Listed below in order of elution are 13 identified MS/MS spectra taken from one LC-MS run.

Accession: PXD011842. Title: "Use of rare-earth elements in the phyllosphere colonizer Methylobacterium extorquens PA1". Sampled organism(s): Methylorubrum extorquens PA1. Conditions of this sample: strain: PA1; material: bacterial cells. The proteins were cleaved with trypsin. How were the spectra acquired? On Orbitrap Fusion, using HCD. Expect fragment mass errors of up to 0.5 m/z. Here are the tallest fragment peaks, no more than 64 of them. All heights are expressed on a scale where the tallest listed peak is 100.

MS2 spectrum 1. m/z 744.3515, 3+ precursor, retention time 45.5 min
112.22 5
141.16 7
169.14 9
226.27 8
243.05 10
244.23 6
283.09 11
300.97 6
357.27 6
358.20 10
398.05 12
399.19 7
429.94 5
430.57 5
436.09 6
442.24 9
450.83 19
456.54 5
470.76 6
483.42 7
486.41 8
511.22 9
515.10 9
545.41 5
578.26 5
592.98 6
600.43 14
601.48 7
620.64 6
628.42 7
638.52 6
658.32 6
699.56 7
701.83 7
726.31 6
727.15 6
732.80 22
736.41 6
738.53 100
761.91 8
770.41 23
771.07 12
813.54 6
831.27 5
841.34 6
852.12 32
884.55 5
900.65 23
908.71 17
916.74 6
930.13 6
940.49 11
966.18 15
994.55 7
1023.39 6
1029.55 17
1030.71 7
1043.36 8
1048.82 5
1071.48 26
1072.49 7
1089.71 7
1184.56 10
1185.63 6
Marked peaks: y3+ +NPK 358.20, y4+ +K 486.41, y5+ +N 600.43, y6+ +V 699.56, y7+ +N 813.54, y8+ +S 900.65, y8++ 450.83, y9+ +E 1029.55, y9++ 515.10, y13++ 770.41, y14++ +Y 852.12, y15++ +L 908.71, y16++ +D 966.18, b9++ 545.41, b17++ 994.55, y2-H2O+ 226.27, b2-H2O+ 169.14, b3-H2O+ 283.09, b5-H2O+ 511.22, b8-H2O+ 940.49, b9-H2O+ 1071.48, b10-H2O+ 1184.56, p-H2O+++ 738.53, y5+ 13C 601.48, y9+ 13C 1030.71, b10-H2O+ 13C 1185.63
First choice: EGNDLYHEMIESNVNKNPK - 99%
Mods: none; Theoretical neutral mass: 2230.0324 Da; Matched intensity: 61%; Observed mass: 2230.033 Da

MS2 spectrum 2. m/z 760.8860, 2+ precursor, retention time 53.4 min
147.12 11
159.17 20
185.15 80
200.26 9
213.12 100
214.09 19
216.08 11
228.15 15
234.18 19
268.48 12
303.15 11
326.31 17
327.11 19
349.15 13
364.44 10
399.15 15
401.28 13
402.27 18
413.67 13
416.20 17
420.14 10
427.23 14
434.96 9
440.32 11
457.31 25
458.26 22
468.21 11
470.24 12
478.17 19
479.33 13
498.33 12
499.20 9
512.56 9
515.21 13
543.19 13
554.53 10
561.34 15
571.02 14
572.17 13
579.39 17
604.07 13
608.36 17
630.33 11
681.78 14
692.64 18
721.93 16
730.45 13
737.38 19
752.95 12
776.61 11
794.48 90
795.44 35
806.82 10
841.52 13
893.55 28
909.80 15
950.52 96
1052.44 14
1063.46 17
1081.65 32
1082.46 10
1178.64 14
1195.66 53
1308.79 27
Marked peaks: y1+ +K 147.12, y2+ +S 234.18, y3+ +D 349.15, y4+ +A 420.14, y6+ +ST 608.36, y7+ +E 737.38, y8+ +G 794.48, y9+ +V 893.55, y10+ +G 950.52, y11+ +M 1081.65, y12+ +N 1195.66, y13+ +I 1308.79, b2+ +IV 213.12, b3+ +I 326.31, b4+ +N 440.32, y4-H2O+ 402.27, y12-NH3+ 1178.64, a2+ 185.15, y8+ 13C 795.44, y11+ 13C 1082.46
First choice: IVINMGVGESTADSK - 99%
Mods: none; Theoretical neutral mass: 1519.7552 Da; Matched intensity: 53%; Observed mass: 1519.757 Da

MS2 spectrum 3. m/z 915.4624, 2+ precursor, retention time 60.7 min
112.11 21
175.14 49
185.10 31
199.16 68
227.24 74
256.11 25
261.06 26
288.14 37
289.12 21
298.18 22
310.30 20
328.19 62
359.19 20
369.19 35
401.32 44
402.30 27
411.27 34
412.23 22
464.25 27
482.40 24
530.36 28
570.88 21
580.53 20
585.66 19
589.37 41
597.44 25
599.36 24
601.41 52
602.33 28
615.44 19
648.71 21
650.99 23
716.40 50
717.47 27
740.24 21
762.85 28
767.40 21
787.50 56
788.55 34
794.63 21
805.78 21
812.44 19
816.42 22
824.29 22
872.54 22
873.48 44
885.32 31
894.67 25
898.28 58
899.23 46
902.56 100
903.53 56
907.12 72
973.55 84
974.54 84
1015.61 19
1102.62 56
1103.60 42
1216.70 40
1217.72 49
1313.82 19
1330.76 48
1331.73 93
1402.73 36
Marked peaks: y1+ +R 175.14, y2+ +L 288.14, y3+ +L 401.32, y4+ +E 530.36, y5+ +A 601.41, y6+ +D 716.40, y7+ +A 787.50, y8+ +D 902.56, y9+ +A 973.55, y10+ +E 1102.62, y11+ +N 1216.70, y12+ +N 1330.76, b2+ +LL 227.24, b3+ +T 328.19, b3-H2O+ 310.30, b4-H2O+ 411.27, b5-H2O+ 482.40, b6-NH3+ 597.44, a2+ 199.16, y6+ 13C 717.47, y7+ 13C 788.55, y8+ 13C 903.53, y10+ 13C 1103.60
First choice: LLTTANNEADADAELLR - 99%
Mods: none; Theoretical neutral mass: 1828.9167 Da; Matched intensity: 47%; Observed mass: 1828.910 Da

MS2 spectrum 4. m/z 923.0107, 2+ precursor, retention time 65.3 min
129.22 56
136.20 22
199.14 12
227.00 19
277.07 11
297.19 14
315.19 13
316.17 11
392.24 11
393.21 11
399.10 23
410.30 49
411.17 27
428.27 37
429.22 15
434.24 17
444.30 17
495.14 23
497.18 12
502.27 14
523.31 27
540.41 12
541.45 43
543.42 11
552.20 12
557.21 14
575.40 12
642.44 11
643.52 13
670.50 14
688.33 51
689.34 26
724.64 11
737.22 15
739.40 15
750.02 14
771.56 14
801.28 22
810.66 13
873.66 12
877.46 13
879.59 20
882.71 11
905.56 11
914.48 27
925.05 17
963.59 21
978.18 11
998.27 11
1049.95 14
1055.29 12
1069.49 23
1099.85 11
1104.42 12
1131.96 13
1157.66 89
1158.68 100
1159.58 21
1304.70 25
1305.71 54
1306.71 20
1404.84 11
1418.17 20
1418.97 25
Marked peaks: y4+ 434.24, y11+ 1157.66, y12+ +F 1304.70, b3+ +EGK 315.19, b4+ +L 428.27, b5+ +L 541.45, b6+ +F 688.33, y1-H2O+ 129.22, b3-H2O+ 297.19, b4-H2O+ 410.30, b5-H2O+ 523.31, b6-H2O+ 670.50, b4+ 13C 429.22, b6+ 13C 689.34
First choice: EGKLLFPAINVNDSVTK - 90%
Mods: none; Theoretical neutral mass: 1844.0044 Da; Matched intensity: 35%; Observed mass: 1844.007 Da

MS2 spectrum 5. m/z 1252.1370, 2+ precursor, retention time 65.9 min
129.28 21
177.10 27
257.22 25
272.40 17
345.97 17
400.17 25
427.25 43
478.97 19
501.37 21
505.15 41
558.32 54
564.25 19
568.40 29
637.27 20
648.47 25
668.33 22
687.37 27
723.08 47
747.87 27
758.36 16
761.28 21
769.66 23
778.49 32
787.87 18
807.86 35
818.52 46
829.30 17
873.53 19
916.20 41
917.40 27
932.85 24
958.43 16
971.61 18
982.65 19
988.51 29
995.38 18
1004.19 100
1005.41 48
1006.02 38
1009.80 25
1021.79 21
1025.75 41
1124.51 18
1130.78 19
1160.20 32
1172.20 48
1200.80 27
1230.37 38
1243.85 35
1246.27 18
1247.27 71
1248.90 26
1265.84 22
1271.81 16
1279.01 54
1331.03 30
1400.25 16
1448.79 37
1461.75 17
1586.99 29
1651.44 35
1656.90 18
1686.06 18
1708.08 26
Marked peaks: y2+ +PR 272.40, y3+ +Q 400.17, y4+ +T 501.37, y5+ +G 558.32, y6+ +E 687.37, y7+ +M 818.52, y9+ +AV 988.51, y13+ 1448.79, b6+ 568.40, b16+ 1586.99, b17+ +V 1686.06, y9-NH3+ 971.61, b8-H2O+ 778.49, a3+ 257.22
First choice: GKVIGIDLGTTNSC(cam)VAVMEGTQPR - 99%
Mods: carbamidomethylation on C14; Theoretical neutral mass: 2502.2570 Da; Matched intensity: 22%; Observed mass: 2502.259 Da

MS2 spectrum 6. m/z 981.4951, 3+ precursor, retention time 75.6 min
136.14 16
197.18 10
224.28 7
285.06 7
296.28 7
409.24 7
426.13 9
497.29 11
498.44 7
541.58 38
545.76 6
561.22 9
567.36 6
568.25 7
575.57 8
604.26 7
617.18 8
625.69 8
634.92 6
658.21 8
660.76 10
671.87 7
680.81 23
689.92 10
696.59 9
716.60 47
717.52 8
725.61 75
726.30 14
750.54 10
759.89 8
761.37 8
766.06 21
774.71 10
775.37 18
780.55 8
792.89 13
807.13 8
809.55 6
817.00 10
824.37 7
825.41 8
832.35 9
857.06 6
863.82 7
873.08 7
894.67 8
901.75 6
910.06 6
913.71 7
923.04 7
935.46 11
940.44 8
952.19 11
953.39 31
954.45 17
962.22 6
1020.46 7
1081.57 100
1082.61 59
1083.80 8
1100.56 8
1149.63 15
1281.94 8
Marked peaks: y6+ 750.54, y9+ +PAY 1081.57, y9++ 541.58, b8+ 825.41, b9+ +Q 953.39, b11+ +PV 1149.63, b11++ 575.57, b13++ +TQ 689.92, b14++ +A 725.61, b15++ +V 775.37, b9-H2O+ 935.46, b13-H2O++ 680.81, b14-H2O++ 716.60, b15-H2O++ 766.06, b17-H2O++ 873.08, imm Y 136.14, b9+ 13C 954.45, y9+ 13C 1082.61
First choice: ETAESHLGQPVTQAVITVPAYFNDAQR - 90%
Mods: none; Theoretical neutral mass: 2941.4570 Da; Matched intensity: 58%; Observed mass: 2941.463 Da

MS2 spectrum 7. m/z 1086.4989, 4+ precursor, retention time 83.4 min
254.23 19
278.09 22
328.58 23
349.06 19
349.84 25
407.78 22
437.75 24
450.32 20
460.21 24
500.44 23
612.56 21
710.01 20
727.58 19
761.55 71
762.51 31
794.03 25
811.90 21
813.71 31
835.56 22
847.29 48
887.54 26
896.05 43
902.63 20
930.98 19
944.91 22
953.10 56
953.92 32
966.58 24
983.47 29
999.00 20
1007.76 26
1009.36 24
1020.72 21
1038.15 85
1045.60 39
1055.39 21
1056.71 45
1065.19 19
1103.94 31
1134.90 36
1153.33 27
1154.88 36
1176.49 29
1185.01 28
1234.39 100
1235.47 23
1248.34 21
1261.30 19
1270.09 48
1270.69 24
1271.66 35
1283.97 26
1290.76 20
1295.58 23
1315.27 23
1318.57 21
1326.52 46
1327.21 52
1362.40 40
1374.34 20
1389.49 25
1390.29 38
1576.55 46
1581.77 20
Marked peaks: y6+ 761.55, y7++ +L 437.75, y11+ 1271.66, y16++ 953.10, y18++ +GI 1038.15, y19++ +M 1103.94, y21++ +C(cam)T 1234.39, y22++ +A 1270.09, y23++ +L 1326.52, y35+++ 1295.58, b4+ 460.21, b9+ 966.58, b21++ 1134.90, b11-NH3+ 1176.49, y6+ 13C 762.51
First choice: EGIC(cam)GSC(cam)AMNIEGQNALAC(cam)TMGIDEC(cam)KTPDNALPFLTRK - 90%
Mods: carbamidomethylation on C4, carbamidomethylation on C7, carbamidomethylation on C19 and carbamidomethylation on C26; Theoretical neutral mass: 4341.9619 Da; Matched intensity: 34%; Observed mass: 4341.966 Da

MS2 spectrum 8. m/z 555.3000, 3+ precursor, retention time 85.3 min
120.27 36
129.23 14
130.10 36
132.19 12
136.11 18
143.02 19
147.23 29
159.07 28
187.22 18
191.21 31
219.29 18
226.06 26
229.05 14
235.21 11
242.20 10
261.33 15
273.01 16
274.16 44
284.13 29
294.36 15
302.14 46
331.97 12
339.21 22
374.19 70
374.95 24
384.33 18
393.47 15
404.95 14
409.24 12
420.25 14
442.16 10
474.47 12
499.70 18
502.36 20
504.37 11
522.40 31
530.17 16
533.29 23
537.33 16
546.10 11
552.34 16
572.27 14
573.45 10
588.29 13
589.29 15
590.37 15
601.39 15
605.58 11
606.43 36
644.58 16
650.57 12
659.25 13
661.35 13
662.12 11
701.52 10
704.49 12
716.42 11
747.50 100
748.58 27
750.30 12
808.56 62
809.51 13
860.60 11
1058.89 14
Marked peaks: y1+ +K 147.23, y3+ +YV 409.24, y4+ +I 522.40, y5+ +Q 650.57, y6+ +P 747.50, y6++ 374.19, y7+ +I 860.60, y9++ +PT 530.17, b2+ +AF 219.29, b4+ +SN 420.25, b5+ +W 606.43, y1-H2O+ 129.23, b5-NH3+ 589.29, a2+ 191.21, imm F 120.27, imm Y 136.11, imm W 159.07, y6+ 13C 748.58
First choice: AFSNWPTIPQIYVK - 99%
Mods: none; Theoretical neutral mass: 1662.8770 Da; Matched intensity: 39%; Observed mass: 1662.878 Da

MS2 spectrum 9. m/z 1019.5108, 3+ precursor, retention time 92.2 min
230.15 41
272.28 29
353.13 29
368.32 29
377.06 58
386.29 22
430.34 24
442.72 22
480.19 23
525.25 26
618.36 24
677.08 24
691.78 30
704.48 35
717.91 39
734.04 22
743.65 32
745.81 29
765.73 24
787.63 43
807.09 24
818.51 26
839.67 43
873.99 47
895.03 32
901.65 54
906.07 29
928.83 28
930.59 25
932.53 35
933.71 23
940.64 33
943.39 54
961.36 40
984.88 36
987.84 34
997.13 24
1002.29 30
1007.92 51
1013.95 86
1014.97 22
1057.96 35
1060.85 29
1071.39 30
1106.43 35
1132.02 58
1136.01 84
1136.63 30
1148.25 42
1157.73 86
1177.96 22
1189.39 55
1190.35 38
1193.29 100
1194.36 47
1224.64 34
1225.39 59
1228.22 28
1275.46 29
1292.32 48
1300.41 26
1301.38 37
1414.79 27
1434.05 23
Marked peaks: y8+ 839.67, y19++ 1060.85, y21++ +AA 1132.02, y22++ +D 1189.39, y23++ +A 1224.64, y24++ +T 1275.46, y26+++ +FM 943.39, b2+ +DN 230.15, b3+ +F 377.06, b18++ 984.88, b23++ 1300.41, a4+ 480.19
First choice: DNFMTADAAKEFGLIDDILHKRPEPAAA - 90%
Mods: none; Theoretical neutral mass: 3055.5073 Da; Matched intensity: 20%; Observed mass: 3055.511 Da

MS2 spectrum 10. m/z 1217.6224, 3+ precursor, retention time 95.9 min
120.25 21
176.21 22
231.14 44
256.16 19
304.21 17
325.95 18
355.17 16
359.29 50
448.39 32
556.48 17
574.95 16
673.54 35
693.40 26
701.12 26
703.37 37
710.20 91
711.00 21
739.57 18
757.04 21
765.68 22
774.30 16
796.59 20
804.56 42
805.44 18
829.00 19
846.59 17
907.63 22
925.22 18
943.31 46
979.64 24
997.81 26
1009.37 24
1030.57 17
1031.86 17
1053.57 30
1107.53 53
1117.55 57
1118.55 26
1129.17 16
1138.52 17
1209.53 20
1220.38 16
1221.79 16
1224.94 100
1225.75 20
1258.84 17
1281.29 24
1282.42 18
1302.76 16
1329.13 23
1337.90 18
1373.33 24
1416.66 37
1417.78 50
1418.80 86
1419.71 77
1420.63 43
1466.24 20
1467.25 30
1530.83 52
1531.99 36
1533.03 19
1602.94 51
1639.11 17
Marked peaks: y2+ +ER 304.21, y6+ 673.54, y7+ +M 804.56, y10+ +STD 1107.53, y13+ +PTL 1418.80, y14++ +Q 774.30, y27++ 1416.66, y28++ +V 1466.24, b4+ 448.39, b9+ 907.63, b14+ 1417.78, b19++ 943.31, b2-H2O+ 231.14, b3-H2O+ 359.29, b7-H2O+ 703.37, a7+ 693.40, y21++ or b22++ 1117.55, imm F 120.25, y7+ 13C 805.44, y13+ 13C 1419.71
First choice: FTQAGSEVSALLGRIPSAVGYQPTLSTDMGALQER - 90%
Mods: none; Theoretical neutral mass: 3649.8410 Da; Matched intensity: 41%; Observed mass: 3649.845 Da

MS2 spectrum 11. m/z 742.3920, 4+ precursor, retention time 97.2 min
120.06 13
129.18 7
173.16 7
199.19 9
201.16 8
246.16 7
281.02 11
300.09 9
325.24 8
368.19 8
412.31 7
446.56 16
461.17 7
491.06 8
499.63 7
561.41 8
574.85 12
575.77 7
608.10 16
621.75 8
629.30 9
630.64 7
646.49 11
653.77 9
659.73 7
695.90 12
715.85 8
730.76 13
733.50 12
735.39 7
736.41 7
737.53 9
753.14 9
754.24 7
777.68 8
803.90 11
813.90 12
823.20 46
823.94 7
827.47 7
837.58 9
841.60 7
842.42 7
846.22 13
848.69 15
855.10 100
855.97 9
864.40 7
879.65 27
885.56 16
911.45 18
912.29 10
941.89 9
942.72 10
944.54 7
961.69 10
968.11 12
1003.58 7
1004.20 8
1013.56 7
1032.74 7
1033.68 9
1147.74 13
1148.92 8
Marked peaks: y2+ +AR 246.16, y4+ +TV 446.56, y10+ 1147.74, y13++ +DEL 753.14, y15++ +GM(ox) 855.10, y16++ +L 911.45, y17++ +I 968.11, y18++ +A 1003.58, b6+ 735.39, b7+ +I 848.69, b8+ +I 961.69, b9+ +A 1032.74, b21+++ 803.90, y10+ 13C 1148.92
First choice: YKSLQDIIAILGM(ox)DELSEEDKLTVAR - 99%
Mods: oxidation on M13; Theoretical neutral mass: 2965.5318 Da; Matched intensity: 32%; Observed mass: 2965.539 Da

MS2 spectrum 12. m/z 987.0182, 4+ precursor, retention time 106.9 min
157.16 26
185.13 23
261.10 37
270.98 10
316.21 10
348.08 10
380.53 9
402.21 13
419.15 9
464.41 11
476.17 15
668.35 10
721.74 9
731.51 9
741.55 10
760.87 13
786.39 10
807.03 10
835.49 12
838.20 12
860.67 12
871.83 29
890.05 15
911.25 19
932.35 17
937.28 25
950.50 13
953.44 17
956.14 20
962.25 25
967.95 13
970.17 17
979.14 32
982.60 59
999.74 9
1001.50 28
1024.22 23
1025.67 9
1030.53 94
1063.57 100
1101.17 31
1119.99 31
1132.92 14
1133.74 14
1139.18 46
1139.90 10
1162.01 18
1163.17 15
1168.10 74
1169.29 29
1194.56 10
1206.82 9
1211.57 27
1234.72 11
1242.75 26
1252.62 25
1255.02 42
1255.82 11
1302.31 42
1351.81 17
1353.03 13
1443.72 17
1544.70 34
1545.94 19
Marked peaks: y3+ +FPR 419.15, y4+ +G 476.17, y14++ 760.87, y16++ +EE 890.05, y23++ 1252.62, y23+++ 835.49, y27++ 1443.72, y29++ +SD 1544.70, y32+++ +GLV 1119.99, y34+++ +SG 1168.10, b2+ +AI 185.13, b3+ +M 316.21, y3-NH3+ 402.21, a2+ or y1-H2O+ 157.16, p-H2O++++ 982.60
First choice: AIMESGGLVSDAIVVGIVADRIEEADAKNGFILDGFPR - 90%
Mods: none; Theoretical neutral mass: 3944.0354 Da; Matched intensity: 26%; Observed mass: 3944.044 Da

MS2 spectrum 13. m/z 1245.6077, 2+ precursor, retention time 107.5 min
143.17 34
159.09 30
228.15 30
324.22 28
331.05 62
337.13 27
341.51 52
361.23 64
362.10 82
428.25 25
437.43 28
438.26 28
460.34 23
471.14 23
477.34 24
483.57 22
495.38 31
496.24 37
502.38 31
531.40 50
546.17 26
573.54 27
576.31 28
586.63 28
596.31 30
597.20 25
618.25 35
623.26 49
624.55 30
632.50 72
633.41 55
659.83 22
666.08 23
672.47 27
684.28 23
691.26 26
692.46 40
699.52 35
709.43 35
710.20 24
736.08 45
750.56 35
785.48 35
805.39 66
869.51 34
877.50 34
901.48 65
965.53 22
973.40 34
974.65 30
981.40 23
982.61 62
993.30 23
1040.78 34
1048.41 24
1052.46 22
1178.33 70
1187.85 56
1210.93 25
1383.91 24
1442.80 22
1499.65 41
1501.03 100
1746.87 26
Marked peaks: y3+ +DVK 361.23, y5+ +FD 623.26, y7+ +FV 869.51, y12+ 1442.80, y13+ +G 1499.65, y13++ 750.56, b6+ 531.40, b7+ +T 632.50, b11+ 1048.41, b10-H2O+ 973.40, b3-H2O+ or y2-H2O+ 228.15
First choice: STGIGDTIFVGPEAEFFVFDDVK - 90%
Mods: none; Theoretical neutral mass: 2489.2002 Da; Matched intensity: 19%; Observed mass: 2489.201 Da